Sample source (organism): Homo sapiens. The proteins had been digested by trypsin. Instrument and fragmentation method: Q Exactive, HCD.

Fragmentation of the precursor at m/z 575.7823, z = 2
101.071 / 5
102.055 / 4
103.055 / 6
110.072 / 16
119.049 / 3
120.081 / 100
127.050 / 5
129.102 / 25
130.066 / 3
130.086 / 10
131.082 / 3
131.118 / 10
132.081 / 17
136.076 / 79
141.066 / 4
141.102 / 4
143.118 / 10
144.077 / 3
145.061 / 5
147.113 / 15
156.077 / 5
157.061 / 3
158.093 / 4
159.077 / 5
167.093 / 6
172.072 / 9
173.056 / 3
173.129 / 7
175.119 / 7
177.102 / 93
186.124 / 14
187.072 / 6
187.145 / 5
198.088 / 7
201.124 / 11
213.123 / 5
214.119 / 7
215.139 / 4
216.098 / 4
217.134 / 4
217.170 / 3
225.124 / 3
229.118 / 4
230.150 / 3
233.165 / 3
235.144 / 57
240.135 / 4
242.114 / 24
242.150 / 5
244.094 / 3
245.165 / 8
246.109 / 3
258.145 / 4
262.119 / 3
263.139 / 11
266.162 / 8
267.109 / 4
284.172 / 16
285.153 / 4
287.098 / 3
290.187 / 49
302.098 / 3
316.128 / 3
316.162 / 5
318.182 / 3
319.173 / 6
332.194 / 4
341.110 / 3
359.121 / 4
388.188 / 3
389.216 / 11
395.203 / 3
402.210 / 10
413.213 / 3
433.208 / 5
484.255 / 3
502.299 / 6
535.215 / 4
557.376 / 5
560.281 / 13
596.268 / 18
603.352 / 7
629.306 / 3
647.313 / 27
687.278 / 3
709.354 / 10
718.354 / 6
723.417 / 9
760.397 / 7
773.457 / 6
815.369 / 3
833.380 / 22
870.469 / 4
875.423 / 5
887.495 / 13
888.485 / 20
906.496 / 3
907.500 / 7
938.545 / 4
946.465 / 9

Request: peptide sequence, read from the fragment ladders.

For precursor m/z 575.7823 and charge 2+: neutral mass 1149.550 Da.

Reading the y ions from the C-terminus, with water plus a proton (19.018) as the start:
y1 147.113: +128.095 = K
y2 284.172: +137.059 = H
y3 413.213: +129.041 = E
y4 484.255: +71.042 = A
y5 647.313: +163.058 = Y
y6 718.354: +71.041 = A
y7 833.380: +115.026 = D
y8 946.465: +113.085 = L/I
Mass difference, last y ion to MH+: 204.09 = F with the terminal +57.02

b series, reading in from the N-terminus, initial value a proton (1.007):
b? 318.182: +317.175 = residues left unassigned
b? 433.208: +115.026 = D

matched_peptide = (cam)-FLDAYAEHK; calculated_mass = 1149.545 Da. The ladders do not distinguish L from I.

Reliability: fairly high, 85%
Marked peaks:
m/z 147.113: y1
m/z 284.172: y2
m/z 413.213: y3
m/z 484.255: y4
m/z 647.313: y5
m/z 718.354: y6
m/z 833.380: y7
m/z 946.465: y8
m/z 318.182: b2
m/z 433.208: b3
m/z 129.102: y1-H2O
m/z 130.086: y1-NH3
m/z 266.162: y2-H2O
m/z 395.203: y3-H2O
m/z 629.306: y5-H2O
m/z 815.369: y7-H2O
m/z 177.102: a1
m/z 290.187: a2
m/z 159.077: DA-CO internal
m/z 187.072: DA internal
m/z 201.124: LD-CO internal
m/z 229.118: LD internal
m/z 267.109: EH internal
m/z 102.055: E immonium
m/z 110.072: H immonium
m/z 120.081: F immonium
m/z 136.076: Y immonium